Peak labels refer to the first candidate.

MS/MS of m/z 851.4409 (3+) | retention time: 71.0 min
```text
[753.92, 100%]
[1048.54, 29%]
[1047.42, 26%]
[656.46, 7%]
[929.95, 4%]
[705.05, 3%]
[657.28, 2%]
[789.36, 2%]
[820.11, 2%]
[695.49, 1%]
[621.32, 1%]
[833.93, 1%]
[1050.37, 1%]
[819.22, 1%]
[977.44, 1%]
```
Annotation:
656.46 → y13^2
705.05 → y14^2
789.36 → y16^2
929.95 → y19^2
1047.42 → b9
Best match: [+229.1629]-SSYGAPPSAPPPPPPPPPQGGSQR (60%); none of these (40%)

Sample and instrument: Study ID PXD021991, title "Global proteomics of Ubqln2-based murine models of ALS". The study covers Homo sapiens and Mus musculus. Sample conditions: material: hippocampus; tmt channels: Ubqln2 knockout and wild type littermates mixed; method: TMT10-plex SPS-MS3, Orbitrap Fusion; fraction: 11. The peptides result from digestion with trypsin. Tandem mass spectra were obtained by CID. MS2 resolution: low (0.5 m/z tolerance).